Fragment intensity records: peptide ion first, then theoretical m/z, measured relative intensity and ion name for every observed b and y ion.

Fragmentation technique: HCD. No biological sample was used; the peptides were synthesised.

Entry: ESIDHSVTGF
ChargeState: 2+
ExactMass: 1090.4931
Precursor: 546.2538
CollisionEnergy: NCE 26
data:
- [166.086, 759, "y1"]
- [217.082, 50, "b2"]
- [223.108, 999, "y2"]
- [324.155, 390, "y3"]
- [435.204, 30, "b8^2"]
- [438.217, 10, "y8^2"]
- [463.714, 50, "b9^2"]
- [582.252, 50, "b5"]
- [647.315, 20, "y6"]
- [669.284, 70, "b6"]
- [762.342, 80, "y7"]
- [768.352, 300, "b7"]
- [869.400, 400, "b8"]
- [875.426, 110, "y8"]
- [926.421, 290, "b9"]
- [962.458, 40, "y9"]

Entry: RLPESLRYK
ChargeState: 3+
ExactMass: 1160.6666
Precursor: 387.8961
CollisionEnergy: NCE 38
data:
- [147.113, 120, "y1"]
- [270.192, 999, "b2"]
- [292.164, 20, "b5^2"]
- [310.176, 60, "y2"]
- [333.700, 10, "y5^2"]
- [367.245, 10, "b3"]
- [426.756, 50, "b7^2"]
- [466.277, 90, "y3"]
- [496.288, 120, "b4"]
- [508.288, 10, "b8^2"]
- [579.361, 90, "y4"]
- [583.320, 60, "b5"]
- [666.393, 180, "y5"]
- [696.404, 20, "b6"]
- [795.436, 60, "y6"]
- [892.489, 10, "y7"]

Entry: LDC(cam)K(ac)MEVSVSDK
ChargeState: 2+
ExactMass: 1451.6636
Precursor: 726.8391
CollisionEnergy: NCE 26
data:
- [147.113, 160, "y1"]
- [229.118, 50, "b2"]
- [262.140, 240, "y2"]
- [349.172, 410, "y3"]
- [389.149, 140, "b3"]
- [448.240, 120, "y4"]
- [535.272, 529, "y5"]
- [559.254, 150, "b4"]
- [612.784, 999, "y10^2"]
- [634.341, 250, "y6"]
- [670.297, 180, "y11^2"]
- [690.295, 120, "b5"]
- [763.383, 500, "y7"]
- [819.338, 50, "b6"]
- [894.424, 879, "y8"]
- [918.406, 90, "b7"]
- [1064.529, 380, "y9"]
- [1224.560, 190, "y10"]
- [1339.587, 160, "y11"]

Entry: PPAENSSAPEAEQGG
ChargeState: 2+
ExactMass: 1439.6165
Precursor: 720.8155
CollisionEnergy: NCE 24
data:
- [133.061, 20, "y2"]
- [261.119, 290, "y3"]
- [266.150, 20, "b3"]
- [390.162, 70, "y4"]
- [395.193, 50, "b4"]
- [461.199, 70, "y5"]
- [509.235, 30, "b5"]
- [596.267, 30, "b6"]
- [683.299, 450, "b7"]
- [687.294, 400, "y7"]
- [754.337, 999, "b8"]
- [758.332, 40, "y8"]
- [851.389, 20, "b9"]
- [980.432, 420, "b10"]
- [1051.469, 410, "b11"]
- [1180.512, 480, "b12"]

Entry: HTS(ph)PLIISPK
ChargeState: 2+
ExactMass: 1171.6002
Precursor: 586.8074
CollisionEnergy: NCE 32
data:
- [147.113, 140, "y1"]
- [239.114, 80, "b2"]
- [244.166, 999, "y2"]
- [331.198, 150, "y3"]
- [406.112, 30, "b3"]
- [444.282, 50, "y4"]
- [557.366, 20, "y5"]
- [616.249, 40, "b5"]
- [729.333, 80, "b6"]
- [767.503, 130, "y7"]
- [842.417, 30, "b7"]
- [934.501, 10, "y8"]
- [1035.549, 10, "y9"]